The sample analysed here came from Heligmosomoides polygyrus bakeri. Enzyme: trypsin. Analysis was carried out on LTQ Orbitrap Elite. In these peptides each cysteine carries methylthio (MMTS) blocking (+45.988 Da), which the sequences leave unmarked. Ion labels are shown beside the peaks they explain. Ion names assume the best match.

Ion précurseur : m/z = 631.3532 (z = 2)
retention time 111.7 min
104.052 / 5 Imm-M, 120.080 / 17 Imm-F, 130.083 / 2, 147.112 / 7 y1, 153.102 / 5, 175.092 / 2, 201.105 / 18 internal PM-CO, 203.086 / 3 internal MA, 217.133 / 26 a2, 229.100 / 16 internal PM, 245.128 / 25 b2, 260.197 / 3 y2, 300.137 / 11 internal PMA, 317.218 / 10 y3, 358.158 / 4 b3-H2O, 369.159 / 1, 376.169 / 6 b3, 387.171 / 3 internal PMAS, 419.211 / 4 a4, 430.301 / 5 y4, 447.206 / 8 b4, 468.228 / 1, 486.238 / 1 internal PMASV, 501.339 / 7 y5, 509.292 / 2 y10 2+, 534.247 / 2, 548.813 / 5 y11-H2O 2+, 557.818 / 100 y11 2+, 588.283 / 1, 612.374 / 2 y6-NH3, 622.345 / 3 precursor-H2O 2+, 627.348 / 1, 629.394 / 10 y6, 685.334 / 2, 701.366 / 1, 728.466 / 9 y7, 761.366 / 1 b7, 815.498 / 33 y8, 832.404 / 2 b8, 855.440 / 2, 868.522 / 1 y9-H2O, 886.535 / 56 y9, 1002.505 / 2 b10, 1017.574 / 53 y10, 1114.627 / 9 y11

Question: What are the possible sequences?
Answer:
1) FPMASVQALGLK | high

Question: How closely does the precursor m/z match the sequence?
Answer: The expected m/z is 631.3523, making the error +1.4 ppm.

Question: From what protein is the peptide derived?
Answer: Galectin (HPBE_LOCUS11953, A0A183FUQ2), residues 116 to 127.

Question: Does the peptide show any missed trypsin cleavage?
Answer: No missed cleavages.

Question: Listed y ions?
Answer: y1, y2, y3, y4, y5, y6, y7, y8, y9, y10 and y11.